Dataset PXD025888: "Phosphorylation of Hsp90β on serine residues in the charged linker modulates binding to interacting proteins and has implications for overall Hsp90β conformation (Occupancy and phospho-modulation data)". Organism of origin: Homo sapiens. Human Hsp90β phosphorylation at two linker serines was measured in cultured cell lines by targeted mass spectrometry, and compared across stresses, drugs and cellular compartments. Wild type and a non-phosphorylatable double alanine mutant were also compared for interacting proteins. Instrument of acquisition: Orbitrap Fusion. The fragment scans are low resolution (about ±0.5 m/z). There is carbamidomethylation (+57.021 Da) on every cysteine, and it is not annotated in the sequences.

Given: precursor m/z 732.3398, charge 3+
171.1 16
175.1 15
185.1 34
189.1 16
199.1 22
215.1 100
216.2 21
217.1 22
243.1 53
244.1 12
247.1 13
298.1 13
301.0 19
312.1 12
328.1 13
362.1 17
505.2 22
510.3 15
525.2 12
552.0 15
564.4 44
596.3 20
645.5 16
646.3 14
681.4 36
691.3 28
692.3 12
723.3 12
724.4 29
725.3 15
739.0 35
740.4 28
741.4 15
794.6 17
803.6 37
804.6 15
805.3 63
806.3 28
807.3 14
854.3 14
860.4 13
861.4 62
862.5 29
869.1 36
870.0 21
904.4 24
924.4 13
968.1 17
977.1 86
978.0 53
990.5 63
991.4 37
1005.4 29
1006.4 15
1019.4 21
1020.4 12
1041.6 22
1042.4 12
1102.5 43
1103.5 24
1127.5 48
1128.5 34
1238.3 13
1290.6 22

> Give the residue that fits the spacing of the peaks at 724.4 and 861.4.
Gap: 137.0 | Match: histidine (H) | Residue mass: 137.1

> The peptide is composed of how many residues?
18 residues in total.

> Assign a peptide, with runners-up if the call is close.
LESEMEDAYHEHQANLLR[Label:13C(6)15N(4)]
Confidence: 99%

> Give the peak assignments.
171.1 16 n/a
175.1 15 n/a
185.1 34 y1
189.1 16 n/a
199.1 22 n/a
215.1 100 a2
216.2 21 n/a
217.1 22 n/a
243.1 53 b2
244.1 12 n/a
247.1 13 n/a
298.1 13 y2
301.0 19 n/a
312.1 12 b3-H2O
328.1 13 n/a
362.1 17 n/a
505.2 22 n/a
510.3 15 n/a
525.2 12 y4
552.0 15 n/a
564.4 44 y9++
596.3 20 y5
645.5 16 n/a
646.3 14 n/a
681.4 36 y11++
691.3 28 a6
692.3 12 n/a
723.3 12 n/a
724.4 29 y6
725.3 15 y6 iso1
739.0 35 y12++
740.4 28 n/a
741.4 15 n/a
794.6 17 n/a
803.6 37 y13++
804.6 15 n/a
805.3 63 n/a
806.3 28 n/a
807.3 14 n/a
854.3 14 n/a
860.4 13 n/a
861.4 62 y7
862.5 29 y7 iso1
869.1 36 y14++
870.0 21 n/a
904.4 24 n/a
924.4 13 y15-H2O++
968.1 17 n/a
977.1 86 y16++
978.0 53 n/a
990.5 63 y8
991.4 37 y8 iso1
1005.4 29 n/a
1006.4 15 n/a
1019.4 21 n/a
1020.4 12 n/a
1041.6 22 y17++
1042.4 12 n/a
1102.5 43 n/a
1103.5 24 n/a
1127.5 48 y9
1128.5 34 y9 iso1
1238.3 13 n/a
1290.6 22 y10

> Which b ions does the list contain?
b2.